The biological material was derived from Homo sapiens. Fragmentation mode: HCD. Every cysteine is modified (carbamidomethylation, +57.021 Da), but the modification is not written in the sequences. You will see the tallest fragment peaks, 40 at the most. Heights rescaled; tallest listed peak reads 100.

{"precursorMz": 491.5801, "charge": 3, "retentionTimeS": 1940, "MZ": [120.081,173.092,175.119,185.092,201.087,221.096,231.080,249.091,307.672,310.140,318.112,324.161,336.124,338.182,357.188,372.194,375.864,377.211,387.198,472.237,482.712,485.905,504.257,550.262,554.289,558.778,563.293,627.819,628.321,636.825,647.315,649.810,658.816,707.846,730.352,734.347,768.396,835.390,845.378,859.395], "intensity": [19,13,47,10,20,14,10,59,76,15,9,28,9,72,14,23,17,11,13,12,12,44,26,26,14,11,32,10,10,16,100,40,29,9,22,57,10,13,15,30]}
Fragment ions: 175.119 (y1 +R), 387.198 (y3 +PD), 307.672 (y5²⁺ +AR), 372.194 (y6²⁺ +E), 558.778 (y9²⁺ +FPE), 658.816 (y11²⁺ +AE), 357.188 (b3 +RAE), 504.257 (b4 +F), 730.352 (b6 +PE), 859.395 (b7 +E), 649.810 (b11²⁺), 550.262 (y9-NH3²⁺), 485.905 (p-NH3³⁺), 173.092 (int AE-CO), 201.087 (int AE), 120.081 (imm F)
Suggested sequence: RAEFPEEARPDR, near certain
Mods: none
Elemental formula: C62H97N21O21
Calculated monoisotopic mass: 1471.7168 Da
Precursor mass error: +1.1 ppm
Source protein: Transketolase-like protein 1 (TKTL1, P51854)
Order not fixed by the main ion series: A2-E3, P5-E6, A8-R9, P10-D11
Probable second peptide in the scan: M(+15.99)TSPPDYR/2 at m/z 491.72, with 249.091 (b2), 336.124 (b3), 338.182 (y2), 647.315 (y5), 734.347 (y6), 835.390 (y7)